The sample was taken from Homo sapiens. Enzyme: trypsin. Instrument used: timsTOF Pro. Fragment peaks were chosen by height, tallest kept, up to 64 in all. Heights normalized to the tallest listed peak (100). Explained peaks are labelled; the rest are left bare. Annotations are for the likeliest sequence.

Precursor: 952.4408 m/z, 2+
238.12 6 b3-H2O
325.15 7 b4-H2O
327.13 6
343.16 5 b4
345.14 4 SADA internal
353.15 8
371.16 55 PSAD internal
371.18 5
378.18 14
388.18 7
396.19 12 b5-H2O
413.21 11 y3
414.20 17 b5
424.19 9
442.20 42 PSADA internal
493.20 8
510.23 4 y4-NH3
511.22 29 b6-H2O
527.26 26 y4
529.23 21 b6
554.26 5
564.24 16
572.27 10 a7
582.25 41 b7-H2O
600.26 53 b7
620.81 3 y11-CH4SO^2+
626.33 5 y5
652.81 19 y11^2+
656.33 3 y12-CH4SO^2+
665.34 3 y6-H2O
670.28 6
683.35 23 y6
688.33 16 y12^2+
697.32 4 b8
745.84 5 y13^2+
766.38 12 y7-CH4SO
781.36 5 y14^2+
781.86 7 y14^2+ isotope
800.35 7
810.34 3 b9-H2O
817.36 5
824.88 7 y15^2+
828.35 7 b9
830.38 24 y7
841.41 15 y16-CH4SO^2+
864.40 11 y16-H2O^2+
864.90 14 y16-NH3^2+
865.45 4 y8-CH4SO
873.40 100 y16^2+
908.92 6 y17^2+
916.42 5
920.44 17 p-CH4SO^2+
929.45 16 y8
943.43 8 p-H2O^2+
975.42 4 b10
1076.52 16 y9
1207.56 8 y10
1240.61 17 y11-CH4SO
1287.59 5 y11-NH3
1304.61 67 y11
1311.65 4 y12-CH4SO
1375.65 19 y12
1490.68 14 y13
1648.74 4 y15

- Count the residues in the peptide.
  A total of 18 residues.

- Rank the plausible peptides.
  SAPSADAPMFVM[Oxidation]GVNHEK (99%)

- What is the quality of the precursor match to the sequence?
  Taking 952.4375 as the calculated m/z, the error equals +3.5 ppm.

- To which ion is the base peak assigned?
  That peak, m/z 873.40, is y16^2+: the last 16 residues (PSADAPMFVMGVNHEK), charge 2+.

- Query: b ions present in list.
  b4, b5, b6, b7, b8, b9 and b10.

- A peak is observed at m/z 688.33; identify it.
  The peak at m/z 688.33 is the ion y12^2+, which here means the last 12 residues (APMFVMGVNHEK), charge 2+.